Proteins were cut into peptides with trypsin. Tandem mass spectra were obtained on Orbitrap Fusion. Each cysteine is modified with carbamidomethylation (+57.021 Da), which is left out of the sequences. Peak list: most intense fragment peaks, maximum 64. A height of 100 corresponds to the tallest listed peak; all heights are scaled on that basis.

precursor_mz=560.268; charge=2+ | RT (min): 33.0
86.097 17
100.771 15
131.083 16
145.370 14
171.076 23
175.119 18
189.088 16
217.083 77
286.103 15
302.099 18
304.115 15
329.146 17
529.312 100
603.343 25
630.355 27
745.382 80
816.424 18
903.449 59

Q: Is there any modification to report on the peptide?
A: No.

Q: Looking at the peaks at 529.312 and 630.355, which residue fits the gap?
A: The gap equals 101.043 and corresponds to threonine (T), which has a residue mass of 101.048.

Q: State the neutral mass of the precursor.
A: 1118.521 Da, from (m/z − 1.00728) × 2.

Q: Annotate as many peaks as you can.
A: 175.119 = y1 +R, 529.312 = y5, 630.355 = y6 +T, 745.382 = y7 +D, 816.424 = y8 +A, 903.449 = y9 +S, 217.083 = b2 +TD, 304.115 = b3 +S, 286.103 = b3-H2O, 189.088 = a2, 86.097 = imm(L/I)

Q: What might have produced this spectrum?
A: TDSADTPSGLR
Estimated probability: 0.99